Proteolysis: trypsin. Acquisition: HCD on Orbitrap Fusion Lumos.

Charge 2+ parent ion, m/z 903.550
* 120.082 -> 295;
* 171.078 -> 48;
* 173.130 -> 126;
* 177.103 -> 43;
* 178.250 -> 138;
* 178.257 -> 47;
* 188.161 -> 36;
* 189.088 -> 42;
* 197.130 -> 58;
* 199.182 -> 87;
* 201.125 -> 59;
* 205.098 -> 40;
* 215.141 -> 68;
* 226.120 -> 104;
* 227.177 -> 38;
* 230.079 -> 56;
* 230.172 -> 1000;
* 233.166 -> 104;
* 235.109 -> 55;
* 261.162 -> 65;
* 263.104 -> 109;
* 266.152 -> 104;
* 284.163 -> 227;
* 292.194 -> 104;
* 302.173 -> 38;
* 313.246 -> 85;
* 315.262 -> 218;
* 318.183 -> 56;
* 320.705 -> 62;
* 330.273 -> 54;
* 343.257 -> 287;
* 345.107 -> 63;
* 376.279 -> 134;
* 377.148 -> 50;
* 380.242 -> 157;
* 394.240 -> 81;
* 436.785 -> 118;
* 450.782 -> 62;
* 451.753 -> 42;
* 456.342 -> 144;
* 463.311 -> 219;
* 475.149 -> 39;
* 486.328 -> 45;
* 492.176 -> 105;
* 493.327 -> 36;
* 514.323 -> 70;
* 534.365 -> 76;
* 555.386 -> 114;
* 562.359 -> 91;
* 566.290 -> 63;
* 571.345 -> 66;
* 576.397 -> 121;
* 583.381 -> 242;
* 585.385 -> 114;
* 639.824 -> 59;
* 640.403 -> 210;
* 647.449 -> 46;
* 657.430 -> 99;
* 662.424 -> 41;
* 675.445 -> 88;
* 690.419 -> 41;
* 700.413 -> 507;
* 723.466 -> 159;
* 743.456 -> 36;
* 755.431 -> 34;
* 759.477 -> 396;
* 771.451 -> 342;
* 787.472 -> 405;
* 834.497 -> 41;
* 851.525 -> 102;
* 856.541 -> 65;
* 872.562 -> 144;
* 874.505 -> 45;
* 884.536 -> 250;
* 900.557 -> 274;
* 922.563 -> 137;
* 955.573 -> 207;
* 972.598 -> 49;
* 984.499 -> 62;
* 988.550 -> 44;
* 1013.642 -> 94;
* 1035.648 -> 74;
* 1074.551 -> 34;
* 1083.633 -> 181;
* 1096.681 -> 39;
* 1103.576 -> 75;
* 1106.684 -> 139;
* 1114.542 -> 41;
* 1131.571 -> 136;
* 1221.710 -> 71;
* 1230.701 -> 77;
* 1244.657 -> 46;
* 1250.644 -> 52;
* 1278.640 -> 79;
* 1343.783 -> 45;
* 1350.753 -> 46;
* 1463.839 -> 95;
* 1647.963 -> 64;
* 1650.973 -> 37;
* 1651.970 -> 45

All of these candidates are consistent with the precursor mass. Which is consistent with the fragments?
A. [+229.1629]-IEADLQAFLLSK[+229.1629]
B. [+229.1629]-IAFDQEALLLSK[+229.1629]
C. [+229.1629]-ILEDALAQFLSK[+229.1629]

[+229.1629]-ILEDALAQFLSK[+229.1629], candidate C.

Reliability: firm
Fragment ions:
y1 376.28
y2 463.31
y3 576.40
y4 723.47
y5 851.53
y6 922.56
y7 1035.65
y8 1106.68
y9 1221.71
y10 1350.75
y11 1463.84
b1 343.26
b2 456.34
b3 585.39
b4 700.41
b5 771.45
b6 884.54
b7 955.57
b8 1083.63
b9 1230.70
b10 1343.78
y5-17 834.50
a1 315.26
a5 743.46
a6 856.54
imm(F) 120.08
whole tag 230.17